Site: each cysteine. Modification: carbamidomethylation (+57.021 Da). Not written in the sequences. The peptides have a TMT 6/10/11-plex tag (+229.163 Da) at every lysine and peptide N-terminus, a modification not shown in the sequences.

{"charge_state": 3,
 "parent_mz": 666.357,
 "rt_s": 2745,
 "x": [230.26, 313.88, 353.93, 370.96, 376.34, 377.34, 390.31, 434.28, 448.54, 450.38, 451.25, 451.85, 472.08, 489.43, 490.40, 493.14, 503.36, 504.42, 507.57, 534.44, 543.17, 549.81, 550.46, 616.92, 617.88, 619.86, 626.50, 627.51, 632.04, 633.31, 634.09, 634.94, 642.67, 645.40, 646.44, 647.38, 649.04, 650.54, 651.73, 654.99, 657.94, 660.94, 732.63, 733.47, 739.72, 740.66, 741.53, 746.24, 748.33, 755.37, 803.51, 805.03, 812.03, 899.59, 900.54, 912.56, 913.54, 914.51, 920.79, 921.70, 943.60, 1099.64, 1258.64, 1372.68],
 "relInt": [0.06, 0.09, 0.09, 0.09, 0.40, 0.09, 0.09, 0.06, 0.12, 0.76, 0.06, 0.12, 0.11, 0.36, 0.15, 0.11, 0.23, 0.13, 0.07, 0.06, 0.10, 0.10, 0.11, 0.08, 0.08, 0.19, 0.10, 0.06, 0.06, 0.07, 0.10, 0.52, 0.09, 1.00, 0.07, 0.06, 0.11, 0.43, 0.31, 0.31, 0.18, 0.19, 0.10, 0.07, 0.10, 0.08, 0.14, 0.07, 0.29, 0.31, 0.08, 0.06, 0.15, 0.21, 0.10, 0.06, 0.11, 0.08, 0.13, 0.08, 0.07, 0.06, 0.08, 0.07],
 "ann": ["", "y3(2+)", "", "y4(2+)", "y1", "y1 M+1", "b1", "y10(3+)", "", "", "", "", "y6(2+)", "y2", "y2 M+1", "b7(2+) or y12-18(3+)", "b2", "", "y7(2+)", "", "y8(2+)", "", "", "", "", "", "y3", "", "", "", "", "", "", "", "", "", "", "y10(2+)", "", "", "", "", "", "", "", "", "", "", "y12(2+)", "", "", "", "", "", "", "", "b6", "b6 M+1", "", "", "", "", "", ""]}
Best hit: CLPPSEAASDNHLK
Estimated confidence: near certain, 99%
Other contenders: nothing close
Molecular formula: C80[13C]8H143N21[15N]2O27S
Monoisotopic mass: 1996.0454 Da
Intensity explained: 29%
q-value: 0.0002
Protein: Elongin-A (ELOA, Q14241)
Location: 313-326
Protein's organism: Homo sapiens
Measured neutral mass: 1996.049 Da

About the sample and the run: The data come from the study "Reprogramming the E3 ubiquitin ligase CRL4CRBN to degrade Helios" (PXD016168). The analysed material came from Homo sapiens. Sample details: run type: fraction series; strain: Jurkat; material: cells; health: T-cell acute lymphoblastic leukemia cell line; time: 4 hours; tmt channels: vehicle (DMSO) x3, ALV1 1 µM, ALV2 1 µM; fraction: 23. The peptides come from proteins digested with trypsin. Run on Orbitrap Fusion Lumos, fragmented with CID. Low-resolution MS/MS; allow 0.5 m/z on fragment masses.